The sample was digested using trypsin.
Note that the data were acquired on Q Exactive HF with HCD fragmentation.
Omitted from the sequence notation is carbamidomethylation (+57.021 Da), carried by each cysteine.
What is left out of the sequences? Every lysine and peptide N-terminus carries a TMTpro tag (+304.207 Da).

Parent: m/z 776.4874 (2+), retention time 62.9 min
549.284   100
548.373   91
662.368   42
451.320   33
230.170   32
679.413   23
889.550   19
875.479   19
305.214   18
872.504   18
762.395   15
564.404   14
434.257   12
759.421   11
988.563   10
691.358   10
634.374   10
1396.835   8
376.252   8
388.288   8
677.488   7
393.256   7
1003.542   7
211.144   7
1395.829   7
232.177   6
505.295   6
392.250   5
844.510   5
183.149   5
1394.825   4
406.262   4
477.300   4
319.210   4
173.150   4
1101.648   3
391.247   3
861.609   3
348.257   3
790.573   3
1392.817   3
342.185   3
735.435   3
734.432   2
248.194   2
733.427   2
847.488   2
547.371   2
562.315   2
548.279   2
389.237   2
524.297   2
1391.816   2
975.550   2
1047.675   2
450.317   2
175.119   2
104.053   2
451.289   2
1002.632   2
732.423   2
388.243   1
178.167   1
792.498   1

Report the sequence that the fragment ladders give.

In neutral form, the 2+ precursor at m/z 776.4874 has a mass of 1550.960 Da.

y ions in order from the C-terminus, measured from water plus a proton (19.018):
y1 451.320: +432.302 = K(+304.21)
y2 564.404: +113.084 = L/I
y3 677.488: +113.084 = L/I
y4 790.573: +113.085 = L/I
y5 861.609: +71.036 = A
y? 1047.675: +186.066 = a mass that would fit W, or A + D, or E + G
MH+ exceeds the last y ion by 504.29, corresponding to a mass that would fit A + E, after taking off the terminal +304.21

The b series goes from the N-terminus, and its starting value is a proton (1.007):
b1 376.252: +375.245 = A with the terminal +304.21
b2 505.295: +129.043 = E
b3 562.315: +57.020 = G
b4 691.358: +129.043 = E
b5 762.395: +71.037 = A
b6 875.479: +113.084 = L/I
b7 988.563: +113.084 = L/I
b8 1101.648: +113.085 = L/I
Difference between MH+ less water and the last b ion: 432.31 = K(+304.21)

The spectrum is assigned to AEGEALILK, calculated mass 1550.953 Da. Telling L from I takes more than these masses.

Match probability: 99%
Explained peaks: 451.320 y1, 875.479 b6, 305.214 whole tag, 762.395 b5, 564.404 y2, 988.563 b7, 691.358 b4, 376.252 b1, 677.488 y3, 505.295 b2, 477.300 a2, 1101.648 b8, 861.609 y5, 348.257 a1, 790.573 y4, 847.488 a6, 562.315 b3, 1047.675 y7
Probably co-isolated: EDIPIMPK (2+), giving 548.373 y2, 549.284 b2, 662.368 b3, 679.413 y3, 759.421 b4, 792.498 y4, 872.504 b5, 889.550 y5, 1002.632 y6, 1003.542 b6